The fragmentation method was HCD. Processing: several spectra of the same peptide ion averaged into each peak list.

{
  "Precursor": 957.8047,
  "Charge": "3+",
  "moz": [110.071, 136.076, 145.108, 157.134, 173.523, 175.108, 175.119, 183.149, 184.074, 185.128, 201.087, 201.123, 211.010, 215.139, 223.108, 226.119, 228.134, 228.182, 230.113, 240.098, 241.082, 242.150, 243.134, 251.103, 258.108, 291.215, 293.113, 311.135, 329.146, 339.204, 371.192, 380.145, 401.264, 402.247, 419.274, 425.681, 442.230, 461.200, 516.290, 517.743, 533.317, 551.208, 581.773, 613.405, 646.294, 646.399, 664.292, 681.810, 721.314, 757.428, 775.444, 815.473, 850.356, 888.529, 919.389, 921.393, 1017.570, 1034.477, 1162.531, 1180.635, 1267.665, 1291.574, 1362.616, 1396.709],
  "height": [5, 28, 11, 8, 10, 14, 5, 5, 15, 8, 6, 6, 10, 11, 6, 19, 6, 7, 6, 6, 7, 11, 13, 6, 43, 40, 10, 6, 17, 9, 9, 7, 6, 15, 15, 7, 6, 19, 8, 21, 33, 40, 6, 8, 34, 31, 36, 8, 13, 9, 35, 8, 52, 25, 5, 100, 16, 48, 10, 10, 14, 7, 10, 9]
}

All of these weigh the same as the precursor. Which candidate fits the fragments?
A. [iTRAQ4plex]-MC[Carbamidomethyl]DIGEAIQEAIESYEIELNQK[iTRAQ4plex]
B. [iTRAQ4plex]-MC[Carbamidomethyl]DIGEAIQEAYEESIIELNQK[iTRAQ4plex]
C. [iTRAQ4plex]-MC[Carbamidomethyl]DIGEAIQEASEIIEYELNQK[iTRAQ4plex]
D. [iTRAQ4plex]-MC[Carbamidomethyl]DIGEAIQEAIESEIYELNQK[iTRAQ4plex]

Candidate A. Matches (b and y ions) = 19 for A, 15 for B, 15 for C and 17 for D.

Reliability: firm, 99%
Peak labels: 291.215 -> y1 | 419.274 -> y2 | 533.317 -> y3 | 646.399 -> y4 | 775.444 -> y5 | 888.529 -> y6 | 1017.570 -> y7 | 1180.635 -> y8 | 1267.665 -> y9 | 1396.709 -> y10 | 551.208 -> b3 | 664.292 -> b4 | 721.314 -> b5 | 850.356 -> b6 | 921.393 -> b7 | 1034.477 -> b8 | 1162.531 -> b9 | 1291.574 -> b10 | 1362.616 -> b11 | 401.264 -> y2-H2O | 402.247 -> y2-NH3 | 516.290 -> y3-NH3 | 757.428 -> y5-H2O | 157.134 -> internal AI-CO | 185.128 -> internal AI | 201.087 -> internal EA | 215.139 -> internal IE-CO | 223.108 -> internal SY-CO | 228.134 -> internal LN | 230.113 -> internal QE-CO | 240.098 -> internal QE-H2O | 242.150 -> internal IQ | 243.134 -> internal IE | 251.103 -> internal SY | 258.108 -> internal QE | 293.113 -> internal YE | 311.135 -> internal QEA-H2O | 329.146 -> internal QEA | 371.192 -> internal IQE | 380.145 -> internal ESY | 442.230 -> internal EAIQ | 136.076 -> immonium Y | 145.108 -> cleaved tag